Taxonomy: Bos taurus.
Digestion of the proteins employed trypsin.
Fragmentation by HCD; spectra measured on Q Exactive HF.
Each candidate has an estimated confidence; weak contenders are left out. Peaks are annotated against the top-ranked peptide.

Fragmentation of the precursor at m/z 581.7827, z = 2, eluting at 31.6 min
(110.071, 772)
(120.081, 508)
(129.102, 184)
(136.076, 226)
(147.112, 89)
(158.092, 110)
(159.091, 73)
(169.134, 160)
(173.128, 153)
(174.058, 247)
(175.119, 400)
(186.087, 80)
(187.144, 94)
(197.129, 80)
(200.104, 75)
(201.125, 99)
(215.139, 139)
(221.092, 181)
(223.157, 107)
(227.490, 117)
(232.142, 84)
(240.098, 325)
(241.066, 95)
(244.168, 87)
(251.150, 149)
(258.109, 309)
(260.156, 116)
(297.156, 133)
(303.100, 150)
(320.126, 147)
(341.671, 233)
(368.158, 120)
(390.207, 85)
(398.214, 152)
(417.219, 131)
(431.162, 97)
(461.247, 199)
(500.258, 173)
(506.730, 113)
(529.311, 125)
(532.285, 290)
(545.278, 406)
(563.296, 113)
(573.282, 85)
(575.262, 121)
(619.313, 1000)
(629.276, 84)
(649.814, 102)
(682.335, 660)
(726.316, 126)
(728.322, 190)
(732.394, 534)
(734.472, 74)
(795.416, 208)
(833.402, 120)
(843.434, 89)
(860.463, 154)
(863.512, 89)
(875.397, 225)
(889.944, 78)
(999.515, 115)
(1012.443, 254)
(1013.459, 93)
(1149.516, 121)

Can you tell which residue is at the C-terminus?
The residue is arginine (R).

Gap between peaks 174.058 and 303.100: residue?
The observed gap, 129.042, agrees with the residue mass of glutamate (E), 129.043.

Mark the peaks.
175.119 y1, 390.207 y3, 461.247 y4, 532.285 y5, 619.313 y6, 732.394 y7, 860.463 y8, 174.058 b1, 303.100 b2, 431.162 b3, 158.092 y1-NH3, 843.434 y8-NH3

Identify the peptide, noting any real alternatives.
[Acetyl]-MEQLSAANTR
Chance of being right: 99%

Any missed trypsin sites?
Missed sites: 0.

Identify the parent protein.
Leukocyte elastase inhibitor (SERPINB1, Q1JPB0), residues 1 to 10.